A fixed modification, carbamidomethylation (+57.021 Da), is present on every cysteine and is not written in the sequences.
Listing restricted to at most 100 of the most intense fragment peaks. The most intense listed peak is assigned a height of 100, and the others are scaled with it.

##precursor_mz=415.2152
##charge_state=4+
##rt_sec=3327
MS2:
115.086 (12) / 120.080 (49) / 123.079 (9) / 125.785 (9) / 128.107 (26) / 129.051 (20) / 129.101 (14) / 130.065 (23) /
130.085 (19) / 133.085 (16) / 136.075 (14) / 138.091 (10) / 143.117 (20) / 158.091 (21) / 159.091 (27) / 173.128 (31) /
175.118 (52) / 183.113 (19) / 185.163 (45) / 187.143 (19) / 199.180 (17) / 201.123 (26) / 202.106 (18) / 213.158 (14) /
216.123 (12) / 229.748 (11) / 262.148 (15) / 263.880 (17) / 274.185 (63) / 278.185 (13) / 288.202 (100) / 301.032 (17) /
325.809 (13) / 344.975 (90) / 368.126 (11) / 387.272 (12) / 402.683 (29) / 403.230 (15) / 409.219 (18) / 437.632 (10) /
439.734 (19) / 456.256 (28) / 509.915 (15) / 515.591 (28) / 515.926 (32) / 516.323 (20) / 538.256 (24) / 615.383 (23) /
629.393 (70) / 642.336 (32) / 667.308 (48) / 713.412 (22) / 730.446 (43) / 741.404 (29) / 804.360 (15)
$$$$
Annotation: 175.12 (y1 +R), 262.15 (y2 +S), 409.22 (y3 +F), 538.26 (y4 +E), 667.31 (y5 +E), 804.36 (y6 +H), 402.68 (y6++), 515.59 (y12+++), 158.09 (y1-NH3), 143.12 (a2), 456.26 (int GRLE), 120.08 (imm F), 159.09 (imm W), 515.93 (y12+++ iso1)
Peptide: LGRLEWVHEEFSR (prob. 0.99)
Modified residues: none; Chemical formula: C75H112N22O21; Theoretical neutral mass: 1656.8372 Da; Cleavages seen: 7 of 12; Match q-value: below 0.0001; Organism: Nitrospira moscoviensis; Precursor neutral mass: 1656.832 Da; Residues whose order the peaks leave open: G2-V7

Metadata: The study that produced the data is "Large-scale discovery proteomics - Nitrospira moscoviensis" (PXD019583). Species of origin: Nitrospira moscoviensis. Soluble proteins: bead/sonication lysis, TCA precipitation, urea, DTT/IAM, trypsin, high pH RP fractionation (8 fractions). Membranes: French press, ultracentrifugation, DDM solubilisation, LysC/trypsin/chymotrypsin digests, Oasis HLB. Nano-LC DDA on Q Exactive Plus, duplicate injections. The protein sample was treated with trypsin for digestion.